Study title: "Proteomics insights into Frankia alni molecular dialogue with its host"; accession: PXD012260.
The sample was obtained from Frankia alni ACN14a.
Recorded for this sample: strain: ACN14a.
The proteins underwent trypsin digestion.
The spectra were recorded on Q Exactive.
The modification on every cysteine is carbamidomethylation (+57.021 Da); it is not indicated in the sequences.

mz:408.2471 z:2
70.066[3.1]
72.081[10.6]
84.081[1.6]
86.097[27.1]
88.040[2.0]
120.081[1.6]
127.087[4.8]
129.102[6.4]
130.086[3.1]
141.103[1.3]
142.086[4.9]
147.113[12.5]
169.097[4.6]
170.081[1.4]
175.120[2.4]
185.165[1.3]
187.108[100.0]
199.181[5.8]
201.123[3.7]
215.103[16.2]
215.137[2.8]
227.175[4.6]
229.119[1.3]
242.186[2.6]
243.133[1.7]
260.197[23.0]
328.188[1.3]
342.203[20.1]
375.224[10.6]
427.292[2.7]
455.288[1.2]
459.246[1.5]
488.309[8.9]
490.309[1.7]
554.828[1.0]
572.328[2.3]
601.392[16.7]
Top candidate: DVLIDIK (confident, 99%)
Molecular formula: C37H66N8O12; Precursor error: -0.5 ppm; Bonds covered: 5 of 6; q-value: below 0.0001; Protein match: alcohol dehydrogenase (NADP(+)) (adhA, Q0RJ18); Taxon: Frankia alni
Marked peaks:
mz,ion
72.081,Imm-V
84.081,Imm-K-NH3
86.097,Imm-L/I
88.040,a1
129.102,y1-H2O
130.086,y1-NH3
147.113,y1
187.108,a2
199.181,internal LI-CO
201.123,internal ID-CO
215.103,b2
227.175,internal LI
229.119,internal ID
242.186,y2-H2O
260.197,y2
328.188,b3
342.203,internal LID
375.224,y3
455.288,internal LIDI
488.309,y4
601.392,y5